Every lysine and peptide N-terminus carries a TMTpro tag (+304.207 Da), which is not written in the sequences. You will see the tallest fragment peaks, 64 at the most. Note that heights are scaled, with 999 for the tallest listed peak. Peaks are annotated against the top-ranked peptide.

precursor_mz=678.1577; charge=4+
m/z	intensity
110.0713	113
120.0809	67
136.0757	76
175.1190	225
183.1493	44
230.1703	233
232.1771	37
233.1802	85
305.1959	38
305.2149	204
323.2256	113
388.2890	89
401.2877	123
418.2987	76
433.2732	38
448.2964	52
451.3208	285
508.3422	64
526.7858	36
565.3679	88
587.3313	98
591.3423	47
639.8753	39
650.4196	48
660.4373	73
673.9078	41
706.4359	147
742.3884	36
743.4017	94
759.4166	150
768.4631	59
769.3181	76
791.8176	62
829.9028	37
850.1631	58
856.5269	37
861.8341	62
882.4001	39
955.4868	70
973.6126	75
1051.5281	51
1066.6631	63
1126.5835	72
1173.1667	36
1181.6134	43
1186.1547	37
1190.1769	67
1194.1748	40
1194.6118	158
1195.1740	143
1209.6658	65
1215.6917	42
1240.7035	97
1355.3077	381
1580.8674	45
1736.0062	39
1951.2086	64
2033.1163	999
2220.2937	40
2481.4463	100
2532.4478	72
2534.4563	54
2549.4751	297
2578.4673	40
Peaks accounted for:
120.08,Imm-F
136.08,Imm-Y
175.12,y1
305.21,cleaved tag
591.34,b3
639.88,y8^2
673.91,precursor-NH3^4
742.39,y6-NH3
759.42,y6
973.61,b6
1355.31,precursor^2
1951.21,b12
2220.29,y16
Ranking:
1) GQTLLRPFITSKPPVQYR 0.90
Calculated monoisotopic mass: 2708.5987 Da | Share of listed intensity explained: 22% | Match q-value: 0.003 | From protein: Phospholipase ABHD3 (Abhd3, Q91ZH7) | Position in protein: 91-108 | Organism: Mus musculus | Measured neutral mass: 2708.602 Da

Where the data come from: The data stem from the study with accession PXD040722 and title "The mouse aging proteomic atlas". organism=Mus musculus. The proteins were cleaved with trypsin. The peptides were measured on Orbitrap Fusion Lumos.